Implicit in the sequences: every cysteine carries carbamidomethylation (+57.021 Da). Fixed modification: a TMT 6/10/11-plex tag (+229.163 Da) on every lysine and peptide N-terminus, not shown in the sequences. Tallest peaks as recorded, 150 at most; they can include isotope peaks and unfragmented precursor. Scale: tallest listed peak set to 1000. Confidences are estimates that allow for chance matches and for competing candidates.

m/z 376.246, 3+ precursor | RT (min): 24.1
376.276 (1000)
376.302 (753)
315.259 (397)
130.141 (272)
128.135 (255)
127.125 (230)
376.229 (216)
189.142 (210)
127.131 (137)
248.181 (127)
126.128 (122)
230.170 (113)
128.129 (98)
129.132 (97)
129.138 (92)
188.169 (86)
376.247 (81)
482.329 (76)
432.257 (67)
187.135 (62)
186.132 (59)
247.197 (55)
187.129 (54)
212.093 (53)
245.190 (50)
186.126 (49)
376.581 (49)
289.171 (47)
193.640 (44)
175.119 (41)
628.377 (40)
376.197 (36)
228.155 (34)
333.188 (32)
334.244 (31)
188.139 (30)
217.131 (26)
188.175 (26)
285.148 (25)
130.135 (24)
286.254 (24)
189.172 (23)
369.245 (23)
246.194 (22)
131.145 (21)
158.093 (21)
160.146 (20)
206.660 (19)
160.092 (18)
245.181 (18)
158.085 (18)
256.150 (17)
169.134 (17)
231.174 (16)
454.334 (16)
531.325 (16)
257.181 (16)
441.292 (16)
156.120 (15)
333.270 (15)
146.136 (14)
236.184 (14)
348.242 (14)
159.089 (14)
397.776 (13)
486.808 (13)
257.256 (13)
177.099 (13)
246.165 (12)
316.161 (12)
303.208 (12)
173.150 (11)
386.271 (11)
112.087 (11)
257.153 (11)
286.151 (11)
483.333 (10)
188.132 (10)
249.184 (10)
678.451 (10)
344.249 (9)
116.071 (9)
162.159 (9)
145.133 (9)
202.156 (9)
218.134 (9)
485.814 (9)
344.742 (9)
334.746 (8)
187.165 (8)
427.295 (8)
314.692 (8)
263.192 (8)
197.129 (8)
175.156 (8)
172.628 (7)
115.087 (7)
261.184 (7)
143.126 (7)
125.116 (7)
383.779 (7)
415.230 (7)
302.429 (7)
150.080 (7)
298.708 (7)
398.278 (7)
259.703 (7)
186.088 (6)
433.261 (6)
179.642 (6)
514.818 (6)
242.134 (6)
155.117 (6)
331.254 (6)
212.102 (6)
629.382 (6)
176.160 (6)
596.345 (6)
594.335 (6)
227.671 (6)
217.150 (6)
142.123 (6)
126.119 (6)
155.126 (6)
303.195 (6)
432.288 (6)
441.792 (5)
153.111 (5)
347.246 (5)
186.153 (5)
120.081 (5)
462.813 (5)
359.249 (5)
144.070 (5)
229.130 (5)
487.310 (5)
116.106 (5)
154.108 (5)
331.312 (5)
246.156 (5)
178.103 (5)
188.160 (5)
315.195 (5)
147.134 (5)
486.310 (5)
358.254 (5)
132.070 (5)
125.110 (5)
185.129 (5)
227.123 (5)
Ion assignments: y(1) (175.119), y(2) (246.156), y(3) (333.188), y(4) (432.257), y(5) (531.325), y(6) (628.377), y(6)++ (314.692), b(1) (386.271), b(1)++ (193.640), b(3)++ (298.708), b(4)++ (348.242), b(5)++ (397.776), b(6)++ (441.292), y(1)-NH3 (158.093), y(2)-NH3 (229.130), y(3)-NH3 (316.161), y(4)-NH3 (415.230), b(2)-NH3 (482.329), b(4)-NH3 (678.451), b(6)-H2O++ (432.288), precursor+++ (376.247), Imm-R-NH3 (112.087), intact tag (230.170), reporter ion (126.119), reporter ion (126.128), reporter ion (127.125), reporter ion (127.131), reporter ion (128.129), reporter ion (128.135), reporter ion (129.132), reporter ion (129.138), reporter ion (130.135), reporter ion (130.141), reporter ion (131.145), intact tag isotope (231.174), y(6)++ isotope (315.195), precursor+++ isotope (376.581), b(5)++ isotope (398.278), y(4) isotope (433.261), b(6)++ isotope (441.792), b(2)-NH3 isotope (483.333), y(6) isotope (629.382)
Proposed peptides:
1) RIPVVSAR (confidence 99%)
Theoretical neutral mass: 1125.7185 Da
Share of listed intensity explained: 33%
Cleavages seen: 7 of 7
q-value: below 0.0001
Taxon: Synechococcus elongatus
Neutral mass: 1125.716 Da

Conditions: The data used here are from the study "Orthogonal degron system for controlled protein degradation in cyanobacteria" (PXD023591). The biological material was derived from Synechococcus elongatus PCC 7942 = FACHB-805. The sample: strain: PCC 7942; method: TMT labelling, nanoLC-MS/MS Q Exactive HF-X, HCD DDA; mixed conditions: uninduced, 2 h induced, 4 h induced degron system (3 replicates each). For digestion, trypsin was used.